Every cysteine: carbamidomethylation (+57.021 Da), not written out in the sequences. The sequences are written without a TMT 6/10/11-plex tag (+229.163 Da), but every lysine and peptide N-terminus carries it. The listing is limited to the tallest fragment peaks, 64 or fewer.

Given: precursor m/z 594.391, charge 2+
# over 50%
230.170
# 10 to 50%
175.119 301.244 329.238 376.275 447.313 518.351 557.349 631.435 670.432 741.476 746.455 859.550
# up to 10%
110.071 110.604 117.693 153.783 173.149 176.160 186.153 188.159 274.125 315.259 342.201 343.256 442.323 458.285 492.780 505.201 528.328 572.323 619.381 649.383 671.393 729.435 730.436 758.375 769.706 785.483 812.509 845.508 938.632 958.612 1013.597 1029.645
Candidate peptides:
1) VLDLAAK	almost certain
Formula: C49[13C]8H100N10[15N]2O14
Monoisotopic mass: 1186.7691 Da
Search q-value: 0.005
Protein: ATP-citrate synthase (ACLY, P53396)
Taxon: Homo sapiens
Neutral mass: 1186.767 Da
Peak assignments: 230.170 is cleaved tag, 301.244 is a1, 329.238 is b1, 342.201 is internal-LDL, 376.275 is y1, 442.323 is b2, 447.313 is y2, 518.351 is y3, 557.349 is b3, 631.435 is y4, 670.432 is b4, 729.435 is y5-17, 741.476 is b5, 746.455 is y5, 812.509 is b6, 859.550 is y6

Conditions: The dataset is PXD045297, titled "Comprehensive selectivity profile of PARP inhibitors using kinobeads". Sample species: Homo sapiens. Experimental condition: material: lysate mix of HEK293, K-562, HepG2 cells and placenta; method: kinobeads pull-down, TMT labelled. Protease used: trypsin.